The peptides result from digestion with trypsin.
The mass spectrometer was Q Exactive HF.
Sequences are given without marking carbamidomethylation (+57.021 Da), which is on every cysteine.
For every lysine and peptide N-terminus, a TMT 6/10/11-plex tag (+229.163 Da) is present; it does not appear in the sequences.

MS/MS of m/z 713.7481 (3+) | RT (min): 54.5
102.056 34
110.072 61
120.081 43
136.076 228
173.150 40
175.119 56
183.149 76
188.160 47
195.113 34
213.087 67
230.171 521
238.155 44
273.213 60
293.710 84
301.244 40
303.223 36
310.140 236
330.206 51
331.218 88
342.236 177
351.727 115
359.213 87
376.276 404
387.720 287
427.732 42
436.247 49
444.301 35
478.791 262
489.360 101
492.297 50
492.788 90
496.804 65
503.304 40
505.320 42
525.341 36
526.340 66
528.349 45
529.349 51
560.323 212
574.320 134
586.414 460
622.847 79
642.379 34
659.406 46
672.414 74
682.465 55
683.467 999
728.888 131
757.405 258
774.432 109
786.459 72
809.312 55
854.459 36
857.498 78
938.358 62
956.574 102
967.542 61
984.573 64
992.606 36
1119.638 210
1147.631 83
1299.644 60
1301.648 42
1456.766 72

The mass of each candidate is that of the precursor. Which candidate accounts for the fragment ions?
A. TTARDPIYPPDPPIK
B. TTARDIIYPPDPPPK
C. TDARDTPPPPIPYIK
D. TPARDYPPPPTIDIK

It is A, TTARDPIYPPDPPIK. The b and y ion matches total 22 for A, 7 for B, 3 for C and 3 for D.

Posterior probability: 99%
Interpreted peaks: y1 (376.276), y2 (489.360), y3 (586.414), y3++ (293.710), y4 (683.467), y4++ (342.236), y7 (992.606), y7++ (496.804), b1 (331.218), b3 (503.304), b4 (659.406), b4++ (330.206), b5 (774.432), b5++ (387.720), b6++ (436.247), b7 (984.573), b7++ (492.788), b8 (1147.631), b8++ (574.320), b9++ (622.847), b11 (1456.766), b11++ (728.888), b4-NH3 (642.379), b5-NH3 (757.405), b6-NH3 (854.459), b6-NH3++ (427.732), b7-NH3 (967.542), a1 (303.223), a7 (956.574), a8 (1119.638), PP internal (195.113), DP internal (213.087), PPD internal (310.140), Imm-Y (136.076), cleaved tag (230.171)